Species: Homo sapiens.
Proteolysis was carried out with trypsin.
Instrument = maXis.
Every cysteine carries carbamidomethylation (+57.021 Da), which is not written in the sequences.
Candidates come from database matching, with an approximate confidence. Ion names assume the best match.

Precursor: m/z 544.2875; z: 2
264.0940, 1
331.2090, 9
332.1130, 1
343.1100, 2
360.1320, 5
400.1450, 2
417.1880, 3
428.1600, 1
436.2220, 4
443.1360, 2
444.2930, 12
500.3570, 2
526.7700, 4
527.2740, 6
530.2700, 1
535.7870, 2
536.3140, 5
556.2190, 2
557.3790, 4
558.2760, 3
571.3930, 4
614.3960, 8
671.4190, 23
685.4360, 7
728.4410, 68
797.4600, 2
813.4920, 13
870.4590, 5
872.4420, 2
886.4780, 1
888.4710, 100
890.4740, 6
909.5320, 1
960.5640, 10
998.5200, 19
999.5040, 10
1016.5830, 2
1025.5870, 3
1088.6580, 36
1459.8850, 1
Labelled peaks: 888.47 (y9), 728.44 (y8), 671.42 (y7), 444.29 (y4), 999.50 (y10-NH3), 331.21 (y3), 614.40 (y6), 360.13 (b3), 557.38 (y5), 436.22 (y9-NH3++), 343.11 (b3-NH3)
Putative IDs:
1. AQCGGGLLGVR (prob. 99%)
PTMs: only the fixed ones
Elemental formula: C44H78N16O14S
Explained intensity: 62%
Backbone bonds with an ion: 7 of 10
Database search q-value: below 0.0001
Protein match: Versican core protein (VCAN, P13611)
Position in protein: 313-323
Observed mass: 1086.560 Da
Order not shown by the fragments: A1-Q2, G9-R11